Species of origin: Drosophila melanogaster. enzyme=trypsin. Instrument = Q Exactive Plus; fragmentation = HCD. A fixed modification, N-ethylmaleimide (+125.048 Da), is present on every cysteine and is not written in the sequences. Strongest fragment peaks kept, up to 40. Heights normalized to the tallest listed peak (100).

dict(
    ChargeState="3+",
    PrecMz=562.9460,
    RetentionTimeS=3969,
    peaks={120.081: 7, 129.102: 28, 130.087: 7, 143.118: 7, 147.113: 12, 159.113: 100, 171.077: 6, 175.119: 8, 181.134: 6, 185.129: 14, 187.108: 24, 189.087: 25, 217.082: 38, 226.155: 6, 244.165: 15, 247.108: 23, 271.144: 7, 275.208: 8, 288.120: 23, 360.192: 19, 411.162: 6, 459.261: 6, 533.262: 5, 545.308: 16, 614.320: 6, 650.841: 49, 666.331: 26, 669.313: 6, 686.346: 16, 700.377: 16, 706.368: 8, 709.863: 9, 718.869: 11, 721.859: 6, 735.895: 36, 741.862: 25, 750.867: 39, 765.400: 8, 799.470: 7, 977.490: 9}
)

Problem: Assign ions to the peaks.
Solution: y1 +K 147.113 | y2 +K 275.208 | y5 +FM[Oxidation]H 706.368 | y8 +DGV 977.490 | y10++ +HL 614.320 | y12++ +SG 686.346 | y13++ +E 750.867 | b2 +SV 187.108 | y1-H2O 129.102 | y1-NH3 130.087 | y13-CH4SO++ 718.869 | y13-H2O++ 741.862 | a2 159.113 | int ESGH 411.162 | imm. F 120.081

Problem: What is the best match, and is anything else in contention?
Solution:
  SVESGHLDGVFM[Oxidation]HKK - 99%